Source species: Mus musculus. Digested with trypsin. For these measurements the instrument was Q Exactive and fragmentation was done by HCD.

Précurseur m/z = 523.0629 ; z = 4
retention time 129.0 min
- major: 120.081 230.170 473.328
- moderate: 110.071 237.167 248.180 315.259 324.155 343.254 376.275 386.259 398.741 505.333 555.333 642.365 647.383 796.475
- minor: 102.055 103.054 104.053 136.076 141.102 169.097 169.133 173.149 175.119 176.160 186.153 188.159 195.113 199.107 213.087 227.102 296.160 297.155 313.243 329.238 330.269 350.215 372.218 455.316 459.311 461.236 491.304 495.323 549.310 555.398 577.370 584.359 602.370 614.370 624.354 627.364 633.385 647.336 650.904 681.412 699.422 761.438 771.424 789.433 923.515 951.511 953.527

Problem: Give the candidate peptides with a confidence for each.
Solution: [+229.1629]-LPDSFFK[+229.1629]PPEPK[+229.1629]
How sure: 0.99
Runners-up: none

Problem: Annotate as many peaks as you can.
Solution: whole tag at 230.170; immonium F at 120.081; y2 at 473.328; b1 at 343.254; y1 at 376.275; b3 at 555.333; b4 at 642.365; y5^2 at 398.741; a1 at 315.259; y2^2 at 237.167; int. PPE at 324.155; int. FK[+229.1629] at 505.333; y5 at 796.475; b7^2 at 647.383; y4 at 699.422; b5 at 789.433; int. PP at 195.113; int. PE at 227.102; immonium E at 102.055; int. PE-CO at 199.107; b4-H2O at 624.354; y6^2 at 577.370; y7^2 at 650.904; a5 at 761.438; y3-H2O at 584.359; int. PDSFFK[+229.1629] at 951.511; y4-H2O at 681.412; y3 at 602.370; y4^2 at 350.215; int. PD at 213.087; y2-H2O at 455.316; b5-H2O at 771.424; a4 at 614.370

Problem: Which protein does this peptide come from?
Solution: Transcriptional coactivator YAP1 (Yap1, P46938), residues 76 to 87.

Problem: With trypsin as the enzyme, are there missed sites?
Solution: No site was missed.